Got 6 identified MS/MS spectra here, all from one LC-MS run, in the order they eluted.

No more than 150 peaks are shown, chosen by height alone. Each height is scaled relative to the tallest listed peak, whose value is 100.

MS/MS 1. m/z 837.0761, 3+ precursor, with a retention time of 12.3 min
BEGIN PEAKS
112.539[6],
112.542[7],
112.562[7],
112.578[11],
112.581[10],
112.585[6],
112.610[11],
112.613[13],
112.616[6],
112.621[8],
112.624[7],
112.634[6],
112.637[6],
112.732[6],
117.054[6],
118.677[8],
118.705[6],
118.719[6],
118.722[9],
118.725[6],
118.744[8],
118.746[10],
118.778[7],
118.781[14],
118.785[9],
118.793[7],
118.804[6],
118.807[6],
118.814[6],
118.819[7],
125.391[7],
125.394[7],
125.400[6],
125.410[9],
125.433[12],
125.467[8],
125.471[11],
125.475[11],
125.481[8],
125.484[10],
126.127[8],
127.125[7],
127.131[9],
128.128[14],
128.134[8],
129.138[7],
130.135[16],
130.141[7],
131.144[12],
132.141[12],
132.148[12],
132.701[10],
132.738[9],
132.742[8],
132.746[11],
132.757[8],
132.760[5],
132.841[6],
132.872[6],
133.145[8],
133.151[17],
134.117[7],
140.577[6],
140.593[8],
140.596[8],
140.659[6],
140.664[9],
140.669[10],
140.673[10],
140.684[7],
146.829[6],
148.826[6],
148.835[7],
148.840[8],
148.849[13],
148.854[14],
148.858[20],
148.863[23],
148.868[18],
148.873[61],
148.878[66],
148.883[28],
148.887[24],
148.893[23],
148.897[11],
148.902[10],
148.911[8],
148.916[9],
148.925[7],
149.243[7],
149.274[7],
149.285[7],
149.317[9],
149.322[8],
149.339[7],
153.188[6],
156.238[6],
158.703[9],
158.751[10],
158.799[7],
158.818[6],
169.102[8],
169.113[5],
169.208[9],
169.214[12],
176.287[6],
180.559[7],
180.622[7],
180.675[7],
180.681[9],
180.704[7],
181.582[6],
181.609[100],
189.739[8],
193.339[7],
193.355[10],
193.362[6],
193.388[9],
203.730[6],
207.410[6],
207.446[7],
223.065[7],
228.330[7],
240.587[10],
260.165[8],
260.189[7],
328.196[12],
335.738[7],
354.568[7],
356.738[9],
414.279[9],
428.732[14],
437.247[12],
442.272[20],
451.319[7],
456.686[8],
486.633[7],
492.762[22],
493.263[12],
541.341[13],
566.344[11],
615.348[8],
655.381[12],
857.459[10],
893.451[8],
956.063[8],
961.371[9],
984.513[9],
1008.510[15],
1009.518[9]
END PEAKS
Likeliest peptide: (+304.21)-HVNSNQC(+57.02)LDEPSEEDK(+304.21)
Conf.: 0.90
PTMs: a TMTpro tag on the N-terminus, carbamidomethylation on C7 and a TMTpro tag on K16
Chemical formula: C91[13C]14H167N25[15N]4O39S
Neutral mass: 2508.206 Da
Ion assignments:
451.32,y1
566.34,y2
1008.51,y6
442.27,b1
541.34,b2
655.38,b3
328.20,b3(2+)
428.73,b5(2+)
984.51,b6
492.76,b6(2+)
893.45,y5-H2O
414.28,a1
126.13,reporter ion
127.13,reporter ion
127.13,reporter ion
128.13,reporter ion
128.13,reporter ion
129.14,reporter ion
130.14,reporter ion
130.14,reporter ion
131.14,reporter ion
132.14,reporter ion
132.15,reporter ion
133.15,reporter ion
133.15,reporter ion
493.26,b6(2+)+i
1009.52,y6+i

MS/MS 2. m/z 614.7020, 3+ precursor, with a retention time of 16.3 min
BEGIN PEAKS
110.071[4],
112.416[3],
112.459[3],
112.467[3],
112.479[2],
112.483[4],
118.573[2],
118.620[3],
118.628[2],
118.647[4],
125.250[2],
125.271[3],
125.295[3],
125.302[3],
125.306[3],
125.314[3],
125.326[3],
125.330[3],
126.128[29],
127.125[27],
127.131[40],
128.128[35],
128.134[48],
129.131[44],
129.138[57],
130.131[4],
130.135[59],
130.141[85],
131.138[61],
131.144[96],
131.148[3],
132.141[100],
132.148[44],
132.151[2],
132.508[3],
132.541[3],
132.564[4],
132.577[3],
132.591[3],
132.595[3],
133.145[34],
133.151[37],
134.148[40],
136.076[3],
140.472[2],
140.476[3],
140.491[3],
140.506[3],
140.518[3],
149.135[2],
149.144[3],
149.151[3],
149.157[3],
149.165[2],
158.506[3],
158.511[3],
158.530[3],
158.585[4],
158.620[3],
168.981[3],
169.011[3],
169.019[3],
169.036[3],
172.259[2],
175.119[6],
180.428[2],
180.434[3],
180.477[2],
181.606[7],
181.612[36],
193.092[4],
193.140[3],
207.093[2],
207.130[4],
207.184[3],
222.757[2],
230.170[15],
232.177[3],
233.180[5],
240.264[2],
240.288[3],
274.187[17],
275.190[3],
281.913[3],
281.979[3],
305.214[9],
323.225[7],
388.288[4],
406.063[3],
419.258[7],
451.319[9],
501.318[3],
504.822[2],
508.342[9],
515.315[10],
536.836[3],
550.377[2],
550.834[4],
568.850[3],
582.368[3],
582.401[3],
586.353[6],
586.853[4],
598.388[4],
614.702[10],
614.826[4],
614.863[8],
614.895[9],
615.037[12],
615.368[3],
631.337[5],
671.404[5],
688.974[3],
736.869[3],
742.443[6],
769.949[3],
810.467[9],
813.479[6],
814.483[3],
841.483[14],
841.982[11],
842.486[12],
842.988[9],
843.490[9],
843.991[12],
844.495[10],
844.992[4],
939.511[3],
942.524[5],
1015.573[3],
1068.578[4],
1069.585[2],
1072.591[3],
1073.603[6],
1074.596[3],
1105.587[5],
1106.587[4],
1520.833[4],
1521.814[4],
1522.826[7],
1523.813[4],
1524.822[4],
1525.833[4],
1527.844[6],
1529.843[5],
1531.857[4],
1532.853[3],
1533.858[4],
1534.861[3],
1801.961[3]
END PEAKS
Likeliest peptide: (+304.21)-K(+304.21)YEAAYGK(+304.21)
Conf.: 0.90
PTMs: a TMTpro tag on the N-terminus, a TMTpro tag on K1 and a TMTpro tag on K8
Chemical formula: C67[13C]21H139N13[15N]6O22
Neutral mass: 1841.084 Da
Ion assignments:
451.32,y1
508.34,y2
671.40,y3
742.44,y4
813.48,y5
942.52,y6
1105.59,y7
515.32,b3(2+)
550.83,b4(2+)
586.35,b5(2+)
614.70,parent(3+)
136.08,Imm-Y
305.21,intact tag
126.13,reporter ion
127.13,reporter ion
127.13,reporter ion
128.13,reporter ion
128.13,reporter ion
129.13,reporter ion
129.14,reporter ion
130.13,reporter ion
130.14,reporter ion
130.14,reporter ion
131.14,reporter ion
131.14,reporter ion
131.15,reporter ion
132.14,reporter ion
132.15,reporter ion
132.15,reporter ion
133.15,reporter ion
133.15,reporter ion
134.15,reporter ion
586.85,b5(2+)+i
814.48,y5+i
1106.59,y7+i

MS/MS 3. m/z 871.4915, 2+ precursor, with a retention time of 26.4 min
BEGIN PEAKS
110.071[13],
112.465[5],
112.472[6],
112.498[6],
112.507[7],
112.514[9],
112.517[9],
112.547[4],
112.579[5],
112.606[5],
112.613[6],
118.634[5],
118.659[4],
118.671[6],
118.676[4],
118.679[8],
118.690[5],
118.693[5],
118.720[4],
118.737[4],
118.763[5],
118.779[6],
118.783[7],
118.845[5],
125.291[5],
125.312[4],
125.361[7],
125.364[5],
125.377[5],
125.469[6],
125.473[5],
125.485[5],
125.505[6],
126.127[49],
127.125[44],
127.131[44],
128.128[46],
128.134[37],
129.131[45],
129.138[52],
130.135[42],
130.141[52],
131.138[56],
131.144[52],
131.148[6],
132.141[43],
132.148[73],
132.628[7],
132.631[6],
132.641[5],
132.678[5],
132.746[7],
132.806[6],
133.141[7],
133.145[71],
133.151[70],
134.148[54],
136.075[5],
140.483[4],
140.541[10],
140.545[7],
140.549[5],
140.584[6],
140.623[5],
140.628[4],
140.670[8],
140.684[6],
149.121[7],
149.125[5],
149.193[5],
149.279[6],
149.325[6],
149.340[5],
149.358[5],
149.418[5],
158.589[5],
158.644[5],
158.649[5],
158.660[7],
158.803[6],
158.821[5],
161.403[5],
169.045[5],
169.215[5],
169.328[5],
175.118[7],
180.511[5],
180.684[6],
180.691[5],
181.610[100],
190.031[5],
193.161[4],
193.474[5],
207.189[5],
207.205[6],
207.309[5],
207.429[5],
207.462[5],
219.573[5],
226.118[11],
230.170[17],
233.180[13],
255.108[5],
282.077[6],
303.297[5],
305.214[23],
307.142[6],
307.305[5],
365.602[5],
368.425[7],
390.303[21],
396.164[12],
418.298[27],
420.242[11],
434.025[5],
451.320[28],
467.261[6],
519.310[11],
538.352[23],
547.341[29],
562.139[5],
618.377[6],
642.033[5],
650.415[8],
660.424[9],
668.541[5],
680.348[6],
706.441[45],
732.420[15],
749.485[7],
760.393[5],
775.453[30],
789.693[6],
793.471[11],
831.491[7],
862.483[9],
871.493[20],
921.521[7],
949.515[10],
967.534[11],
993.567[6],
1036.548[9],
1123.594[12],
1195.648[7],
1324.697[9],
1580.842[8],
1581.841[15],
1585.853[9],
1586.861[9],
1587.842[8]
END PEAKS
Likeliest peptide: (+304.21)-IELDSSSPASK(+304.21)
Conf.: 0.99
PTMs: a TMTpro tag on the N-terminus and a TMTpro tag on K11
Chemical formula: C63[13C]14H130N14[15N]4O26
Neutral mass: 1740.968 Da
Ion assignments:
451.32,y1
538.35,y2
706.44,y4
793.47,y5
967.53,y7
1195.65,y9
1324.70,y10
418.30,b1
547.34,b2
660.42,b3
775.45,b4
862.48,b5
949.52,b6
1036.55,b7
390.30,a1
921.52,a6
871.49,parent(2+)
305.21,intact tag
126.13,reporter ion
127.13,reporter ion
127.13,reporter ion
128.13,reporter ion
128.13,reporter ion
129.13,reporter ion
129.14,reporter ion
130.14,reporter ion
130.14,reporter ion
131.14,reporter ion
131.14,reporter ion
131.15,reporter ion
132.14,reporter ion
132.15,reporter ion
133.14,reporter ion
133.15,reporter ion
133.15,reporter ion
134.15,reporter ion

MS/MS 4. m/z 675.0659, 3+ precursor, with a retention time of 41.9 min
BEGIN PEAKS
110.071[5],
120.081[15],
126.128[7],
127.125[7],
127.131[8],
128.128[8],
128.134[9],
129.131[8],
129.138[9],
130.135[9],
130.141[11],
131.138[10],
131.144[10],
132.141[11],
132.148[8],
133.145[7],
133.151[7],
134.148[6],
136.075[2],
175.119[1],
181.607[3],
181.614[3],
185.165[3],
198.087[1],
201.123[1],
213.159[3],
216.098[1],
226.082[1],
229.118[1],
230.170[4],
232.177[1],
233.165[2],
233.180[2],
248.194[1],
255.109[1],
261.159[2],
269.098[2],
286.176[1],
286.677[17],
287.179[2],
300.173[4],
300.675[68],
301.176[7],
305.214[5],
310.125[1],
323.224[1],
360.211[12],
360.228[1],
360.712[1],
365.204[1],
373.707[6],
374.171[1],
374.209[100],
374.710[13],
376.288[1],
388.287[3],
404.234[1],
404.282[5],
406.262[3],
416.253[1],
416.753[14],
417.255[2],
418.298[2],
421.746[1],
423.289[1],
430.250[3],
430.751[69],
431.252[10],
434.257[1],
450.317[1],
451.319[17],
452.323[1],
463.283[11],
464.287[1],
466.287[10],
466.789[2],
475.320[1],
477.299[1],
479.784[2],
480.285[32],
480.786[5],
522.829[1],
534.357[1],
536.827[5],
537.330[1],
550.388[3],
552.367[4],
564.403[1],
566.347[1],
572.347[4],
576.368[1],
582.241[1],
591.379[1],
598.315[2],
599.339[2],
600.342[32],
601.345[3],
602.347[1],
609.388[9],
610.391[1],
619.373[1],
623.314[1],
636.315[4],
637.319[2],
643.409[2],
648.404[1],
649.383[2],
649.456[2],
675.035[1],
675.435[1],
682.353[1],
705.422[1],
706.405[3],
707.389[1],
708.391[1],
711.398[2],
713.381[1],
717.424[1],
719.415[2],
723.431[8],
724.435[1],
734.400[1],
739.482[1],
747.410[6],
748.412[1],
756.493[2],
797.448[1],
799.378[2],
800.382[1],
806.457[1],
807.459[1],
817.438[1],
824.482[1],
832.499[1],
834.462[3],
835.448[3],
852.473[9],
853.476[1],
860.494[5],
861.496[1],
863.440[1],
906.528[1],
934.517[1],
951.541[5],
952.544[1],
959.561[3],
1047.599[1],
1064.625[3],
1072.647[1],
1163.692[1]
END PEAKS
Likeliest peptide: (+304.21)-TGHFLVLVENGTK(+304.21)
Conf.: 0.99
PTMs: a TMTpro tag on the N-terminus and a TMTpro tag on K13
Chemical formula: C80[13C]14H153N19[15N]4O25
Neutral mass: 2022.176 Da
Ion assignments:
451.32,y1
552.37,y2
609.39,y3
723.43,y4
852.47,y5
951.54,y6
1064.63,y7
1163.69,y8
406.26,b1
463.28,b2
600.34,b3
300.68,b3(2+)
747.41,b4
374.21,b4(2+)
860.49,b5
430.75,b5(2+)
959.56,b6
480.29,b6(2+)
1072.65,b7
536.83,b7(2+)
534.36,y2-H2O
591.38,y3-H2O
705.42,y4-H2O
706.41,y4-NH3
834.46,y5-H2O
835.45,y5-NH3
934.52,y6-NH3
1047.60,y7-NH3
365.20,b4-H2O(2+)
421.75,b5-H2O(2+)
572.35,a3
719.42,a4
832.50,a5
185.17,LV-CO internal
201.12,VE-CO internal
213.16,LV internal
229.12,VE internal
233.17,FL-CO internal
261.16,FL internal
360.23,FLV internal
110.07,Imm-H
120.08,Imm-F
305.21,intact tag
126.13,reporter ion
127.13,reporter ion
127.13,reporter ion
128.13,reporter ion
128.13,reporter ion
129.13,reporter ion
129.14,reporter ion
130.14,reporter ion
130.14,reporter ion
131.14,reporter ion
131.14,reporter ion
132.14,reporter ion
132.15,reporter ion
133.15,reporter ion
133.15,reporter ion
134.15,reporter ion
301.18,b3(2+)+i
374.71,b4(2+)+i
431.25,b5(2+)+i
452.32,y1+i
464.29,b2+i
480.79,b6(2+)+i
537.33,b7(2+)+i
601.35,b3+i
602.35,b3+2i
610.39,y3+i
724.44,y4+i
748.41,b4+i
853.48,y5+i
861.50,b5+i
952.54,y6+i

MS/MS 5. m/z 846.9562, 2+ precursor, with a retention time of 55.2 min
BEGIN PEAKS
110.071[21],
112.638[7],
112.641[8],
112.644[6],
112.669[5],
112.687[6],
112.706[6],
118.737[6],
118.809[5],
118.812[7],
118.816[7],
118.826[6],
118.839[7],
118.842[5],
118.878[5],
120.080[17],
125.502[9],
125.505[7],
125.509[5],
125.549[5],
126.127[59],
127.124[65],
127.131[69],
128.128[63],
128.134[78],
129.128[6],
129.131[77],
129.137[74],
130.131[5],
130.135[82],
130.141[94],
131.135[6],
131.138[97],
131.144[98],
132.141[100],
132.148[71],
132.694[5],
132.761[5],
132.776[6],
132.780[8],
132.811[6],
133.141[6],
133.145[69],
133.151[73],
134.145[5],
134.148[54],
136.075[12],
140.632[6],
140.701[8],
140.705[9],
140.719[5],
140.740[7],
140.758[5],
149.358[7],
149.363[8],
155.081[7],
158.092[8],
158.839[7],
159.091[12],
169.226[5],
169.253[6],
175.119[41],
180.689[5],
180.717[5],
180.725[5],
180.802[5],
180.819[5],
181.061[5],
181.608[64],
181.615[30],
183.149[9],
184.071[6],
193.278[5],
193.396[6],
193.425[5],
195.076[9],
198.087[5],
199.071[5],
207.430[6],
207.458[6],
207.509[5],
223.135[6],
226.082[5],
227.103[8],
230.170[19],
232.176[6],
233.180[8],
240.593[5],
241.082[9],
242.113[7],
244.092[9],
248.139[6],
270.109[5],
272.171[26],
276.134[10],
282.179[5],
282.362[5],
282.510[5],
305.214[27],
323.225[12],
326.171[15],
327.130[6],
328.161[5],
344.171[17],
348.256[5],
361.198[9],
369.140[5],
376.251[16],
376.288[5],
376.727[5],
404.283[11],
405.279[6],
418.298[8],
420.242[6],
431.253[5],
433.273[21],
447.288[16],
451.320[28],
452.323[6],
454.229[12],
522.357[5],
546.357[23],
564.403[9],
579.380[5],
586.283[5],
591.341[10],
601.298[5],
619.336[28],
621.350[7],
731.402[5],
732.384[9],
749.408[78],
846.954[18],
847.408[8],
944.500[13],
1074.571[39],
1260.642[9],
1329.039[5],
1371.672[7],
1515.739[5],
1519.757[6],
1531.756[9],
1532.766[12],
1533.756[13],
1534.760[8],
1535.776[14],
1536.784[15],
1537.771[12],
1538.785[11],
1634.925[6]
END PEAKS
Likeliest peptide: (+304.21)-QGEPLDQFLWR
Conf.: 0.99
PTMs: a TMTpro tag on the N-terminus
Chemical formula: C72[13C]7H118N18[15N]2O21
Neutral mass: 1691.898 Da
Ion assignments:
175.12,y1
361.20,y2
621.35,y4
749.41,y5
1074.57,y8
1260.64,y10
433.27,b1
619.34,b3
944.50,b6
158.09,y1-NH3
344.17,y2-NH3
732.38,y5-NH3
405.28,a1
591.34,a3
846.95,parent(2+)
326.17,PLD internal
454.23,PLDQ internal
601.30,PLDQF internal
120.08,Imm-F
159.09,Imm-W
305.21,intact tag
126.13,reporter ion
127.12,reporter ion
127.13,reporter ion
128.13,reporter ion
128.13,reporter ion
129.13,reporter ion
129.13,reporter ion
129.14,reporter ion
130.13,reporter ion
130.14,reporter ion
130.14,reporter ion
131.14,reporter ion
131.14,reporter ion
131.14,reporter ion
132.14,reporter ion
132.15,reporter ion
133.14,reporter ion
133.15,reporter ion
133.15,reporter ion
134.15,reporter ion
134.15,reporter ion

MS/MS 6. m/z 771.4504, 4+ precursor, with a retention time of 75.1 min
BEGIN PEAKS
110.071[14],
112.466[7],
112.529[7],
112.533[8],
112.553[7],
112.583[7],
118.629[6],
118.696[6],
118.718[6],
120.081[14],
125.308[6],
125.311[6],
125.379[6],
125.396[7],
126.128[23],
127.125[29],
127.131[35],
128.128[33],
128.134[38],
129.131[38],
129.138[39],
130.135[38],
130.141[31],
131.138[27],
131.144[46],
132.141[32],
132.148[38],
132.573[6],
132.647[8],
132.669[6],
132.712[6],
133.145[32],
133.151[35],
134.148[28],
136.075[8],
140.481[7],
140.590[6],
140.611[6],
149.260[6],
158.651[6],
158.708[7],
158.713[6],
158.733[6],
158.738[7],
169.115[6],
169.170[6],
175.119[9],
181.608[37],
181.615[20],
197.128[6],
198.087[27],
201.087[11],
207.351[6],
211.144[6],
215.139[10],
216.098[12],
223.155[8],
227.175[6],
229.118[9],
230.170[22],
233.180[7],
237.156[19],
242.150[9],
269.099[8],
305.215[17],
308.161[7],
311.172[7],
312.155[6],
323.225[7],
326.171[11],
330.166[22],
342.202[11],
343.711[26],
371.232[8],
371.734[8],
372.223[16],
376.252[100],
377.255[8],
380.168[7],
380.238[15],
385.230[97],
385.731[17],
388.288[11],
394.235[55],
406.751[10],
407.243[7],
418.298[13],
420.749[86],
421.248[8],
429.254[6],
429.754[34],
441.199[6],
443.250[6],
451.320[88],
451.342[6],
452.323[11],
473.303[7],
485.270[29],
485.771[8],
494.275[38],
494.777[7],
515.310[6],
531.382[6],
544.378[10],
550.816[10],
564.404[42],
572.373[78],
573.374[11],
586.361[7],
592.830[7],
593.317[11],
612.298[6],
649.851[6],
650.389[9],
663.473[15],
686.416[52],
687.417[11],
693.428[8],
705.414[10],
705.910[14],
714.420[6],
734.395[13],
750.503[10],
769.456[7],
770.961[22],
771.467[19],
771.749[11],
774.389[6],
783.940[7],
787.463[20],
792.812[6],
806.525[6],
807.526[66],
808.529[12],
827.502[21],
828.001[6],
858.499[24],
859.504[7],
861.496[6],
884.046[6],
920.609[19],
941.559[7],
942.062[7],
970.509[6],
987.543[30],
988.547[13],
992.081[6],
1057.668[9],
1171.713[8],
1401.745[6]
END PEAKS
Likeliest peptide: (+304.21)-APVNTAELTDLLIQQNHIGSVIK(+304.21)
Conf.: 0.99
PTMs: a TMTpro tag on the N-terminus and a TMTpro tag on K23
Chemical formula: C125[13C]14H234N32[15N]4O41
Neutral mass: 3081.772 Da
Ion assignments:
451.32,y1
564.40,y2
663.47,y3
750.50,y4
807.53,y5
920.61,y6
1057.67,y7
1171.71,y8
586.36,y8(2+)
650.39,y9(2+)
714.42,y10(2+)
827.50,y12(2+)
884.05,y13(2+)
941.56,y14(2+)
992.08,y15(2+)
376.25,b1
473.30,b2
572.37,b3
686.42,b4
787.46,b5
858.50,b6
987.54,b7
705.41,y10-H2O(2+)
705.91,y10-NH3(2+)
769.46,b5-H2O
970.51,b7-NH3
544.38,a3
197.13,PV internal
198.09,NT-H2O internal
201.09,AE internal
215.14,LT internal
216.10,NT internal
227.18,LL internal
229.12,DL internal
242.15,IQ internal
311.17,PVN internal
312.16,LTD-H2O internal
330.17,LTD internal
342.20,DLL internal
380.17,QNH internal
443.25,LTDL internal
612.30,PVNTAE internal
110.07,Imm-H
305.22,intact tag
126.13,reporter ion
127.13,reporter ion
127.13,reporter ion
128.13,reporter ion
128.13,reporter ion
129.13,reporter ion
129.14,reporter ion
130.14,reporter ion
130.14,reporter ion
131.14,reporter ion
131.14,reporter ion
132.14,reporter ion
132.15,reporter ion
133.15,reporter ion
133.15,reporter ion
134.15,reporter ion
377.26,b1+i
452.32,y1+i
573.37,b3+i
687.42,b4+i
808.53,y5+i
828.00,y12(2+)+i
859.50,b6+i
942.06,y14(2+)+i
988.55,b7+i

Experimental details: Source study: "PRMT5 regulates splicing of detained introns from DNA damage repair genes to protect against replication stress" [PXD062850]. Derived from Homo sapiens. Conditions of this sample: material: Merkel cell carcinoma cells. Proteolysis: trypsin. Instrument = Orbitrap Eclipse; fragmentation = HCD.